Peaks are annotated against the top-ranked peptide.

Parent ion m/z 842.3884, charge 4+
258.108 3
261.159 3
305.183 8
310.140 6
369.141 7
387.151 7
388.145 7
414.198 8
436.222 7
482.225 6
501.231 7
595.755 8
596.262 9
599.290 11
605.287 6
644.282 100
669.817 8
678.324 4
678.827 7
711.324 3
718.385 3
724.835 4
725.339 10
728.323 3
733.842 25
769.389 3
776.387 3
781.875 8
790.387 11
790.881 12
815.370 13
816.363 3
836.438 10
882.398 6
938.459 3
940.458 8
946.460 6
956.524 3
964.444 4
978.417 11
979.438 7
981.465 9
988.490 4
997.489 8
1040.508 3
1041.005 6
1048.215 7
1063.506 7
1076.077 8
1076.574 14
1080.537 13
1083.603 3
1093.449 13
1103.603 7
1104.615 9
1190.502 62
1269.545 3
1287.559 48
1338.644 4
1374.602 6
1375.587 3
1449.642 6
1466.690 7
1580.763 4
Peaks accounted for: 305.183 -> y3 +TGK, 436.222 -> y4 +M, 599.290 -> y5 +Y, 728.323 -> y6 +E, 815.370 -> y7 +S, 978.417 -> y8 +Y, 1093.449 -> y9 +D, 1190.502 -> y10 +P, 595.755 -> y10++, 1287.559 -> y11 +P, 644.282 -> y11++, 1374.602 -> y12 +S, 882.398 -> b7, 981.465 -> b8 +V, 1080.537 -> b9 +V, 605.287 -> b10++ +E, 1338.644 -> b11 +E, 669.817 -> b11++, 1466.690 -> b12 +Q, 733.842 -> b12++, 790.387 -> b13++ +I, 1040.508 -> b18++, 1269.545 -> y11-H2O, 964.444 -> b8-NH3, 482.225 -> b8-H2O++, 1063.506 -> b9-NH3, 1449.642 -> b12-NH3, 724.835 -> b12-H2O++, 725.339 -> b12-NH3++, 781.875 -> b13-NH3++, 258.108 -> int. EQ, 310.140 -> int. PPD, 369.141 -> int. EEQ-H2O, 387.151 -> int. EEQ, 388.145 -> int. GENS, 414.198 -> int. IGEN, 596.262 -> y10++ isotope, 1041.005 -> b18++ isotope
Top candidate: (+43.01)-KDIDHETVVEEQIIGENSPPDYSEYMTGK
Posterior probability: 99%
Mods: carbamylation on the N-terminus
Precursor mass error: -0.0 ppm
Protein: Transcriptional repressor protein YY1 (YY1, P25490)
Location: 230-258
Species: Homo sapiens
Precursor neutral mass: 3365.524 Da

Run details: Species: Homo sapiens. Sample details: strain: U2OS; treatment: hydroxyurea; time: 2 h; extract: His10-SUMO-2 conjugate purification (denaturing). The peptides result from digestion with trypsin. Fragmentation mode: HCD.